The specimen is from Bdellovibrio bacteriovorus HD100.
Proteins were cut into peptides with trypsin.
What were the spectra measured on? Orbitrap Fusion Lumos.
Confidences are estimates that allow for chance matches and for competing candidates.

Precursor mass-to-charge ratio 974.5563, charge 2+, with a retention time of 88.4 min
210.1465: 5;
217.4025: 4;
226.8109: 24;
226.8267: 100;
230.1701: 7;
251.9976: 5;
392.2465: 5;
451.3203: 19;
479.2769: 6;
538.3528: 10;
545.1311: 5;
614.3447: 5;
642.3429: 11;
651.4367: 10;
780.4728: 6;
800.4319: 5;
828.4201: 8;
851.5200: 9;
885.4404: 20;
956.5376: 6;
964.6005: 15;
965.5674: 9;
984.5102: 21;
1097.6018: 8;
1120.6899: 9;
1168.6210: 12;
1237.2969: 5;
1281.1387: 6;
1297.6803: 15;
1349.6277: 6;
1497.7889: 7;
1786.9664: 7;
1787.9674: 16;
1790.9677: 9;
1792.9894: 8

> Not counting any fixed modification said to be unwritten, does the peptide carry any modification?
Yes, list a TMTpro tag on the N-terminus and a TMTpro tag on K12.

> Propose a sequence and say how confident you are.
[TMTpro]-SSYWGVLAELSK[TMTpro]
Chance of being right: 0.99
Not ruled out: n/a

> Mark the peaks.
392.2465 [b1]; 451.3203 [y1]; 479.2769 [b2]; 538.3528 [y2]; 614.3447 [a3]; 642.3429 [b3]; 651.4367 [y3]; 780.4728 [y4]; 800.4319 [a4]; 828.4201 [b4]; 851.5200 [y5]; 885.4404 [b5]; 964.6005 [y6]; 984.5102 [b6]; 1097.6018 [b7]; 1120.6899 [y8]; 1168.6210 [b8]; 1297.6803 [b9]; 1497.7889 [b11]

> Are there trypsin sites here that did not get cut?
Zero.

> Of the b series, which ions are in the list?
b1, b2, b3, b4, b5, b6, b7, b8, b9 and b11.

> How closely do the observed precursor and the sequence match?
The mass error is +0.9 ppm, as the calculated m/z is 974.5554.

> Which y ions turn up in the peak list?
y1, y2, y3, y4, y5, y6 and y8.